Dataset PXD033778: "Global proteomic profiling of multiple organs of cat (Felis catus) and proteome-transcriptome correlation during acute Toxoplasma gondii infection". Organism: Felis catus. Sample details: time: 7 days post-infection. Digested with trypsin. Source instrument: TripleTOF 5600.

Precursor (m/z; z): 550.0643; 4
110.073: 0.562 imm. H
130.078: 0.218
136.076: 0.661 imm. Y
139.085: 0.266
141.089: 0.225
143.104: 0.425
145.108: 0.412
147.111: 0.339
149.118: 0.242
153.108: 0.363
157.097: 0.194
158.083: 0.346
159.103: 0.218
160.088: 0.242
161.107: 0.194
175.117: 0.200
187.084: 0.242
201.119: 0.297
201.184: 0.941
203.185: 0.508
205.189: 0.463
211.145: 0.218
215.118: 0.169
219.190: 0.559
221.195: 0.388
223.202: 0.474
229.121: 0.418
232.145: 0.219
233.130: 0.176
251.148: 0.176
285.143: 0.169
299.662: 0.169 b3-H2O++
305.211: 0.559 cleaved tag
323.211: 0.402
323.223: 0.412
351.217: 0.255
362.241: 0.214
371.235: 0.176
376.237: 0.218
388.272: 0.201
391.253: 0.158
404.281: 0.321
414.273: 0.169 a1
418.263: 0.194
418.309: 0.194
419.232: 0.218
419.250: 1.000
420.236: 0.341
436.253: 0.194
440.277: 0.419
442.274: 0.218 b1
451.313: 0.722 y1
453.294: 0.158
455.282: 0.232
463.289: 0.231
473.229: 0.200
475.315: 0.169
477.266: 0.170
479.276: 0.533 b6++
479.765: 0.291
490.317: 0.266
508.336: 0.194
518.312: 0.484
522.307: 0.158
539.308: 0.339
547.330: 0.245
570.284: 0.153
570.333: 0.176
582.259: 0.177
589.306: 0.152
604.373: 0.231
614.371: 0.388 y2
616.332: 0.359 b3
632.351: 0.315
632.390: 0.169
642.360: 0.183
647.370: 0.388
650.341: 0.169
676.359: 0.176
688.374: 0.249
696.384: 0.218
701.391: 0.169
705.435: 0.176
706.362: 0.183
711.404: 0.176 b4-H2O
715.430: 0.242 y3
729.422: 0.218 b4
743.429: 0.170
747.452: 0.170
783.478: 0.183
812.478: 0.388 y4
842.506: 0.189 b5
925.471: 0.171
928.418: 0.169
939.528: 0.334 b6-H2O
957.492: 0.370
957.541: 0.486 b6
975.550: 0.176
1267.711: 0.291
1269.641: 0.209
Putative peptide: [iTRAQ8plex]-HSSLIDIESVPTYK[iTRAQ8plex] - 0.99
Molecular formula: C85[13C]14H161N23[15N]2O30
Precursor mass error: +1.3 ppm
Intensity explained: 22%
Backbone bonds with an ion: 9 of 13
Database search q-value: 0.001
Measured neutral mass: 2196.228 Da